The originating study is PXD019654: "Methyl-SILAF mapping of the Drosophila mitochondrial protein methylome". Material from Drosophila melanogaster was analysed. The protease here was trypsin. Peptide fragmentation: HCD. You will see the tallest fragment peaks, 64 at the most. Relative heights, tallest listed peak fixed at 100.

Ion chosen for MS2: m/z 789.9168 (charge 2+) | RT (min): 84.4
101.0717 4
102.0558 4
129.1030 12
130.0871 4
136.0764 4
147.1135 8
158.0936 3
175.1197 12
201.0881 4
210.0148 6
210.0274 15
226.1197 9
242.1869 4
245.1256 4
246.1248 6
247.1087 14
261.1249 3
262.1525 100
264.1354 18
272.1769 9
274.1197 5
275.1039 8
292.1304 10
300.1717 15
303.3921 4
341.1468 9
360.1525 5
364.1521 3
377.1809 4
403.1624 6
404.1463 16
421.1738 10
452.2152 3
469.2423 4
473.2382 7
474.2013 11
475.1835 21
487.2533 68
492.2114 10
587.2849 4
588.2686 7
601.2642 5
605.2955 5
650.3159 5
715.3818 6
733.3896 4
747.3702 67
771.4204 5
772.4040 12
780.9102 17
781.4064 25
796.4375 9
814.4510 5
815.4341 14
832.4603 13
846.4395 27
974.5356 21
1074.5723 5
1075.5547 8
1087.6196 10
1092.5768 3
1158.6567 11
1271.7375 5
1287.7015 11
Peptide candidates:
* QYEALKVPYPQDK (confidence 99%)
Mass error: +6.4 ppm
Bonds covered: 9 of 12
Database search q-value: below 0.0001
Protein match: ATP synthase subunit d, mitochondrial (ATPsynD, Q24251)
Protein positions: 73-85
Precursor neutral mass: 1577.819 Da
Stretches of unproven order: Q1-Y2, P10-D12
Annotation:
101.0717	a1
102.0558	Imm-E
129.1030	y1-H2O
130.0871	y1-NH3
136.0764	Imm-Y
147.1135	y1
201.0881	internal EA
226.1197	internal PQ
242.1869	internal LK
261.1249	internal PY
264.1354	a2
274.1197	b2-H2O
275.1039	b2-NH3
292.1304	b2
341.1468	internal PQD
364.1521	internal YEA
403.1624	b3-H2O
404.1463	b3-NH3
421.1738	b3
469.2423	y4-H2O
474.2013	b4-H2O
475.1835	b4-NH3
487.2533	y4
492.2114	b4
587.2849	b5-H2O
588.2686	b5-NH3
601.2642	internal PYPQD
605.2955	b5
650.3159	y5
715.3818	b6-H2O
733.3896	b6
747.3702	y6
780.9102	p-H2O++
781.4064	p-NH3++
814.4510	b7-H2O
815.4341	b7-NH3
832.4603	b7
846.4395	y7
974.5356	y8
1074.5723	b9-H2O
1075.5547	b9-NH3
1087.6196	y9
1092.5768	b9
1158.6567	y10
1287.7015	y11